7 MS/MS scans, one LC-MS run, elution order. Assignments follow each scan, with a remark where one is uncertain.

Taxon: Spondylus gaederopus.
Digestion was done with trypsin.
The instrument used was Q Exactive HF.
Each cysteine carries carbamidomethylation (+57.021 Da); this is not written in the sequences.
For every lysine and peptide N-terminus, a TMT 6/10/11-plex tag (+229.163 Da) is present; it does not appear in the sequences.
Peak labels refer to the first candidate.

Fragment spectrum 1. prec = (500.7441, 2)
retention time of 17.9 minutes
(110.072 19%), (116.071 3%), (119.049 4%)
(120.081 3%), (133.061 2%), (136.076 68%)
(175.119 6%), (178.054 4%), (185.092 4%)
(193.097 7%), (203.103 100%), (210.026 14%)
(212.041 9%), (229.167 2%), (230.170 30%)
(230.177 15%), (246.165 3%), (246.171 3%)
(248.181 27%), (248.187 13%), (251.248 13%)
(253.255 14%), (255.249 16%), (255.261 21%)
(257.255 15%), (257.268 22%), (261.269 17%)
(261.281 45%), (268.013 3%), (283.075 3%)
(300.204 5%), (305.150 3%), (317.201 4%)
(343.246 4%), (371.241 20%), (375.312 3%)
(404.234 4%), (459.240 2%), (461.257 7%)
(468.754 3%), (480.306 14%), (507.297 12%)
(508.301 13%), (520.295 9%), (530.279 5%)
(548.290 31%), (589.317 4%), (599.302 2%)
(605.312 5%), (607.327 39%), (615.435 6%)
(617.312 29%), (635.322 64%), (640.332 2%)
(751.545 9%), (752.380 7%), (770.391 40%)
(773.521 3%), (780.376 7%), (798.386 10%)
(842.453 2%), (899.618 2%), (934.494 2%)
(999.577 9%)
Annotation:
136.08: imm. Y
185.09: y2-H2O
203.10: y2
230.17: intact tag
317.20: b1
404.23: b2
461.26: b3
520.30: a4
530.28: b4-H2O
548.29: b4
607.33: a5
617.31: b5-H2O
635.32: b5
770.39: a6
780.38: b6-H2O
798.39: b6
Putative peptide: SSGSSYPS [firm]
Order not fixed by the main ion series: P7-S8

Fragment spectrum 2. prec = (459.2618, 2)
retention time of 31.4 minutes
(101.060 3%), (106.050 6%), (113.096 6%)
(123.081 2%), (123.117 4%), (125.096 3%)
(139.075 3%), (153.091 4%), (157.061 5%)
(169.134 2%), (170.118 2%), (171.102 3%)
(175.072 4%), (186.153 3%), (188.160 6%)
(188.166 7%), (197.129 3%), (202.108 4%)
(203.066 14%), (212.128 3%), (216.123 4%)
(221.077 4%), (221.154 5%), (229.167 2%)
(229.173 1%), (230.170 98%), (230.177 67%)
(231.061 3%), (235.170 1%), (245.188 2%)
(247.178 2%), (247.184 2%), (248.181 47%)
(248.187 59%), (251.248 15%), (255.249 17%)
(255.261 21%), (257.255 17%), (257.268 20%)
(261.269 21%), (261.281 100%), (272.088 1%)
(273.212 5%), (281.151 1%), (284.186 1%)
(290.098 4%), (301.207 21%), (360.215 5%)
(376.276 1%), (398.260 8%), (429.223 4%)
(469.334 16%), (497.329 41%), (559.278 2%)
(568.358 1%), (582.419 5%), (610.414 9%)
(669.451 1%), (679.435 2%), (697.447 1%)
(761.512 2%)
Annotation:
106.05: y1
203.07: y2-H2O
221.08: y2
230.17: intact tag
273.21: a1
290.10: y3-H2O
301.21: b1
398.26: b2
469.33: a3
497.33: b3
582.42: a4
610.41: b4
669.45: a5
679.44: b5-H2O
697.45: b5
Putative peptide: APVLSDS [firm]
Order not fixed by the main ion series: none

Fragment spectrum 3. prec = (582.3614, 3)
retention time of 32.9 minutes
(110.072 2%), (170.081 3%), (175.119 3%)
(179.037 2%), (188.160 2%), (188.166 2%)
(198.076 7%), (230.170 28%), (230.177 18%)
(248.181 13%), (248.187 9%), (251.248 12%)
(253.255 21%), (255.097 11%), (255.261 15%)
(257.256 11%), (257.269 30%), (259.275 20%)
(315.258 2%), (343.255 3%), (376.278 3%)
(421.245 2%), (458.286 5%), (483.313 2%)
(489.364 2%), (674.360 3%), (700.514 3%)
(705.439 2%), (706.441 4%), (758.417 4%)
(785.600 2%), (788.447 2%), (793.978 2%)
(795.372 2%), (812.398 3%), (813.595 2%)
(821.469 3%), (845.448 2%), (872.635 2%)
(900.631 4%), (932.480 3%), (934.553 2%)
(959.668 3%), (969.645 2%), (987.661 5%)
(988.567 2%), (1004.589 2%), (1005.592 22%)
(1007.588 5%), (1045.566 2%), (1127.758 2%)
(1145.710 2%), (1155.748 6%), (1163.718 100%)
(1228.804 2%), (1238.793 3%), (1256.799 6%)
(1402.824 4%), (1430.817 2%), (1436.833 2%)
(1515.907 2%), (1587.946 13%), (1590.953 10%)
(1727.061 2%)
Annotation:
175.12: y1
230.17: intact tag
315.26: a1
343.26: b1
700.51: b2
758.42: y7
785.60: a3
813.60: b3
845.45: y8
872.64: a4
900.63: b4
932.48: y9
959.67: a5
969.65: b5-H2O
987.66: b5
1045.57: y10
1127.76: a7
1155.75: b7
1228.80: a8
1238.79: b8-H2O
1256.80: b8
1402.82: y11
Putative peptide: IKLSSPATLNSR [good]
Order not fixed by the main ion series: P6-A7, L9-S11

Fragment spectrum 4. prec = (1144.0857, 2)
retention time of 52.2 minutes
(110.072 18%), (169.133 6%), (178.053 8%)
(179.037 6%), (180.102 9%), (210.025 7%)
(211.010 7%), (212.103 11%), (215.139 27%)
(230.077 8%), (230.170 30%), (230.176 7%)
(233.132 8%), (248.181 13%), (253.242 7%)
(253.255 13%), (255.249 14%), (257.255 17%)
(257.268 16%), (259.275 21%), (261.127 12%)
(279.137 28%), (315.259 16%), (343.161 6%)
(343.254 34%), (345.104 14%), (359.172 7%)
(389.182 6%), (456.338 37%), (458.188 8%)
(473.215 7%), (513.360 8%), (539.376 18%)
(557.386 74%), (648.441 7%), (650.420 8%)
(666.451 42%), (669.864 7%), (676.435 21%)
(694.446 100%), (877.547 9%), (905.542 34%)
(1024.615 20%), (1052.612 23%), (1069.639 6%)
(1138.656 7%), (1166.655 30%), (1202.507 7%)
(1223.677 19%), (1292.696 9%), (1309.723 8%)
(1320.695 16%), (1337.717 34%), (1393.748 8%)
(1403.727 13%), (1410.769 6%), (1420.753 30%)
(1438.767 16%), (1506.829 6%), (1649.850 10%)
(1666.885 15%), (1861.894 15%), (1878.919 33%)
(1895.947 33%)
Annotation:
110.07: imm. H
212.10: int(PN)
215.14: y2-CH4SO
230.08: int(DN)
230.17: intact tag
261.13: y2-H2O
279.14: y2
315.26: a1
343.16: int(LDN)
343.25: b1
345.10: int(DND)
359.17: int(PNF)
456.34: b2
458.19: int(LDND)
473.22: int(PNFN)
539.38: b3-H2O
557.39: b3
666.45: a4
676.44: b4-H2O
694.45: b4
877.55: a6
905.54: b6
1024.62: a7
1052.61: b7
1138.66: a8
1166.66: b8
1223.68: b9
1309.72: a10
1320.70: b10-NH3
1337.72: b10
1410.77: a11
1420.75: b11-H2O
1438.77: b11
1649.85: b13-NH3
1666.89: b13
1878.92: b15-NH3
1895.95: b15
Putative peptide: IITHPNFNGNTLDNDIM[+15.9949]L [firm]
Order not fixed by the main ion series: P5-N6, L12-D13, N14-D15, M17-L18

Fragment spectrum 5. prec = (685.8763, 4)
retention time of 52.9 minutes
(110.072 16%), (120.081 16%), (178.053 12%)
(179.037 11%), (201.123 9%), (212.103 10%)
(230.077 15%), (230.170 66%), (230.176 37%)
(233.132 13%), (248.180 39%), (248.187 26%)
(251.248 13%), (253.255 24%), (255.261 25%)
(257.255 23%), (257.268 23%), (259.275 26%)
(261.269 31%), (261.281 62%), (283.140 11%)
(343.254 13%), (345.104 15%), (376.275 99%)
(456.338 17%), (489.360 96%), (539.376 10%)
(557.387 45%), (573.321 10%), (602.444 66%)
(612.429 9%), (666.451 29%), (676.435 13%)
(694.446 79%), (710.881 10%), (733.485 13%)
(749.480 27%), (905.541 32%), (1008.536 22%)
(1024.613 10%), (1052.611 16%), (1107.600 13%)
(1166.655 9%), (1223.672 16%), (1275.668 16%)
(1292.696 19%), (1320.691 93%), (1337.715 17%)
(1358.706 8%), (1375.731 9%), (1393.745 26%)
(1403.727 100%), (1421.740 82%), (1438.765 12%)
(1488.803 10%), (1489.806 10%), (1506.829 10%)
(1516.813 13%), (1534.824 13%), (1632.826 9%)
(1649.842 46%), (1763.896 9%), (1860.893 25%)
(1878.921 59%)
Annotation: none made
Putative peptide: no peptide assigned

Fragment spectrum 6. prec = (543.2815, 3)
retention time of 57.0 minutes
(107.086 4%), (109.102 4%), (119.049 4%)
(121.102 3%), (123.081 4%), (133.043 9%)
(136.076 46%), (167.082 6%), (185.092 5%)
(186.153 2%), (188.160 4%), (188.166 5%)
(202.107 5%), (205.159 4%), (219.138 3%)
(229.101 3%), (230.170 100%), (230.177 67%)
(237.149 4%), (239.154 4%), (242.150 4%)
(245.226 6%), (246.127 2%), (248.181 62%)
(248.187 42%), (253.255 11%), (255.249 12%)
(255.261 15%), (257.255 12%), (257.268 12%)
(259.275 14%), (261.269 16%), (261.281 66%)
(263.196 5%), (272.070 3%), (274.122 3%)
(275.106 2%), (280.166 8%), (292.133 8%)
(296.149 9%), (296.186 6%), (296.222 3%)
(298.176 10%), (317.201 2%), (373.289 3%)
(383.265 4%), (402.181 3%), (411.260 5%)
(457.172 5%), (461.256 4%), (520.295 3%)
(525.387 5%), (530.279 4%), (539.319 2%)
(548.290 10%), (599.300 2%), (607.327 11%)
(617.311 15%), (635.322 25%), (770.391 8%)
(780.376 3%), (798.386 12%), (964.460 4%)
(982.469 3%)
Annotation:
133.04: imm. C(cam)
136.08: imm. Y
230.17: intact tag
274.12: y2-H2O
292.13: y2
317.20: b1
402.18: y3-H2O
461.26: b3
520.30: a4
530.28: b4-H2O
548.29: b4
607.33: a5
617.31: b5-H2O
635.32: b5
770.39: a6
780.38: b6-H2O
798.39: b6
964.46: b8-H2O
982.47: b8
Putative peptide: SSGSSYPSLLQCL [firm]
Order not fixed by the main ion series: S2-G3, P7-S8, L9-Q11, C12-L13

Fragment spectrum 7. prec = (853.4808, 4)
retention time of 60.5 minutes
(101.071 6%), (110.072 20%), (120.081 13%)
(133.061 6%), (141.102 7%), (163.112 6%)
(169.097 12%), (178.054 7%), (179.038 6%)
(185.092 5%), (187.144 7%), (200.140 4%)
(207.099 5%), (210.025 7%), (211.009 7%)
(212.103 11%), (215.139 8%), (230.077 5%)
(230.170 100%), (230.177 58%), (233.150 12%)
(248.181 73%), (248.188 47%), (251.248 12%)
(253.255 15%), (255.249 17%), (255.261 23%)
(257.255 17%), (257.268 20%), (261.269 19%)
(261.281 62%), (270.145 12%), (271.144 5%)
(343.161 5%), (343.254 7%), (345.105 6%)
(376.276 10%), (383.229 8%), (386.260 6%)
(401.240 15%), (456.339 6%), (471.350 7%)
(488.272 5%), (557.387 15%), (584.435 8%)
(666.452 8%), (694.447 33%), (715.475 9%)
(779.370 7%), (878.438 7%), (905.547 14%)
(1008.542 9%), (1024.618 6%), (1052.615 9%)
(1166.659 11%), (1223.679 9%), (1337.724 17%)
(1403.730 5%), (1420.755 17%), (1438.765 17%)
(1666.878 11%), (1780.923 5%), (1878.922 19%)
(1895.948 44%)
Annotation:
110.07: imm. H
120.08: imm. F
215.14: y2-H2O
230.17: intact tag
233.15: y2
270.15: int(PAT)
343.16: int(LDN)
343.25: b1
345.11: int(DND)
383.23: y4-H2O
401.24: y4
456.34: b2
488.27: y5
557.39: b3
584.44: int(LIK)
666.45: a4
694.45: b4
715.48: int(MLIK)
905.55: b6
1024.62: a7
1052.62: b7
1166.66: b8
1223.68: b9
1337.72: b10
1420.76: b11-H2O
1438.77: b11
1666.88: b13
1780.92: b14
1878.92: b15-NH3
1895.95: b15
Putative peptide: IITHPNFNGNTLDNDIMLIKLSSPATL [firm]
Order not fixed by the main ion series: P5-N6, L12-D13, I16-S22, P24-A25, T26-L27